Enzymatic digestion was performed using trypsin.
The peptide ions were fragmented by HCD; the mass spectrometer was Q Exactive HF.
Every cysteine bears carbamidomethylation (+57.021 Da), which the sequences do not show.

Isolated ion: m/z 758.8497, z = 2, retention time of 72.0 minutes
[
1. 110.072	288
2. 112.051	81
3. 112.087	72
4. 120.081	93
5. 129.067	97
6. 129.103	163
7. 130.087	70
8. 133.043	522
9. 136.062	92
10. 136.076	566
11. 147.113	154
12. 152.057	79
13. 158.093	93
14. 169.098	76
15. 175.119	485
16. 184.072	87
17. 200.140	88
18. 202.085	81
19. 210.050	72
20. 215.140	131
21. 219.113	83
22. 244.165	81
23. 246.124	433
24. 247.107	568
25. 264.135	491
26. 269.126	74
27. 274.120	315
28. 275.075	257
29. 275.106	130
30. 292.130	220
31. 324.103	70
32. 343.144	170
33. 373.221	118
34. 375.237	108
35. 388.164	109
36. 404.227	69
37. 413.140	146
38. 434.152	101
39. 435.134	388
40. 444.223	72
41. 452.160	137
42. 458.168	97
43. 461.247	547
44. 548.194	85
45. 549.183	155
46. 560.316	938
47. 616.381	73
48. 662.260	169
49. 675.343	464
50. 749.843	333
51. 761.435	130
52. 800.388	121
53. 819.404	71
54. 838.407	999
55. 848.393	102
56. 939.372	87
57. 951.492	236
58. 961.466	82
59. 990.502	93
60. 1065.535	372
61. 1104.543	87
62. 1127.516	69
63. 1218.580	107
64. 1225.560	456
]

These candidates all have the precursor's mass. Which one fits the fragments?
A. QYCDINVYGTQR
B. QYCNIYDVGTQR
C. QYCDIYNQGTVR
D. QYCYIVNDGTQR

B
Totals of matched b and y ions: 7 for A, 11 for B, 7 for C and 7 for D.

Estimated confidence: 99%
What each peak is: 112.087 imm. R-NH3; 133.043 imm. C(cam); 136.076 imm. Y; 158.093 y1-NH3; 175.119 y1; 264.135 a2; 274.120 b2-H2O; 275.106 b2-NH3; 292.130 b2; 324.103 int. YC; 388.164 int. CNI; 404.227 y3; 434.152 b3-H2O; 435.134 b3-NH3; 444.223 y4-NH3; 452.160 b3; 461.247 y4; 548.194 b4-H2O; 560.316 y5; 662.260 b5-NH3; 675.343 y6; 749.843 precursor-H2O(2+); 838.407 y7; 939.372 b7-H2O; 951.492 y8; 1065.535 y9; 1225.560 y10